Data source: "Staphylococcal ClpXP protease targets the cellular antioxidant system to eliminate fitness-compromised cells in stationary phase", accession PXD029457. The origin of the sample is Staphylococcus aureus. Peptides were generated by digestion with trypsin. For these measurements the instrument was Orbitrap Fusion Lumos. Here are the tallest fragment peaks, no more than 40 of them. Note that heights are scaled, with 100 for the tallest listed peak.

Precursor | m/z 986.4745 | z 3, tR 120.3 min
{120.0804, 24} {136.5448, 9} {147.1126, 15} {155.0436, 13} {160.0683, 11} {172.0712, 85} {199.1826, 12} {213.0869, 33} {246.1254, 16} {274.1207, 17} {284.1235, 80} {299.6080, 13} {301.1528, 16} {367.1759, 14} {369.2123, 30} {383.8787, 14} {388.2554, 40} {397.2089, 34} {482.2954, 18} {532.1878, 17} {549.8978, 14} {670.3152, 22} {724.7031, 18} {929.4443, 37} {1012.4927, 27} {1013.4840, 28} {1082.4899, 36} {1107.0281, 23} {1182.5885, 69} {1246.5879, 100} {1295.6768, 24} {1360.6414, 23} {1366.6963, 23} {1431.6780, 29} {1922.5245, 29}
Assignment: GNLPDAILC[Carbamidomethyl]ISDEEAIGIM[Oxidation]HSAMDAGIK (confidence 0.60); alternatively none of these (confidence 0.40)
Fragment assignments:
- y1, 147.1126
- y4, 388.2554
- y9, 929.4443
- y12, 1246.5879
- y20^2+, 1082.4899
- b2, 172.0712
- y10-64, 1012.4927
- y12-64, 1182.5885
- y13-64, 1295.6768
- b2-17, 155.0436
- internal-PDA, 284.1235
- internal-LPDA, 397.2089